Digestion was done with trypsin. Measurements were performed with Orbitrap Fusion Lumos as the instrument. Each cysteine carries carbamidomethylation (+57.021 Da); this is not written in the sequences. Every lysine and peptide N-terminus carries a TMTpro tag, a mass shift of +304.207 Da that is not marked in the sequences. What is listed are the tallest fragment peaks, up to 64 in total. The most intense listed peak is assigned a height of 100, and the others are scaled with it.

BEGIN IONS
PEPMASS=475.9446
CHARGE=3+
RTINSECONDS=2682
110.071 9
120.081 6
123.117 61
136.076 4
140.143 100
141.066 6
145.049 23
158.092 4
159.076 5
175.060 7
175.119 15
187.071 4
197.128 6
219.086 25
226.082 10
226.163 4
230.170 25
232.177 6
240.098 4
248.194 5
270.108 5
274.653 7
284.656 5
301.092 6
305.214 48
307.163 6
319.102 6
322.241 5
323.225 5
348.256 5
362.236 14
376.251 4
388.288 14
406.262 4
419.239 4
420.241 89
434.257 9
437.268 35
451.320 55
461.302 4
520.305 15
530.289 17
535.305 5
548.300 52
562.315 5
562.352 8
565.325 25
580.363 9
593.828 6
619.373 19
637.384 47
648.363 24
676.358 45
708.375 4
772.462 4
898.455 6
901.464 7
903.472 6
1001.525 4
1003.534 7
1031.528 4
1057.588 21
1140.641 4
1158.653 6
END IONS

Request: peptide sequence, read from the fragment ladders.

The precursor at m/z 475.9446, charge 3+, has a neutral mass of 1424.812 Da.

Reading from the C-terminal end, the y series starts at water plus a proton (19.018):
y1 451.320: +432.302 = K(+304.21)
y2 580.363: +129.043 = E
y3 637.384: +57.021 = G
From the last y ion to the whole peptide (MH+): 788.44 = an open gap

b ions read from the N-terminal end; the starting point is a proton (1.007):
b1 420.241: +419.234 = D with the terminal +304.21
b2 548.300: +128.059 = Q
b3 676.358: +128.058 = Q

Across the two ladders, b 676.358 to the complement of y 637.384: 113.08 = L/I

So the match is DQQIGEK, and its mass works out to 1424.812 Da. The masses do not tell L from I, so that choice is not read from the ladders.

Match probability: 99%
Interpreted peaks:
451.320 y(1)
226.163 y(1)(2+)
580.363 y(2)
637.384 y(3)
420.241 b(1)
548.300 b(2)
676.358 b(3)
562.352 y(2)-H2O
619.373 y(3)-H2O
530.289 b(2)-H2O
520.305 a(2)
648.363 a(3)
305.214 cleaved tag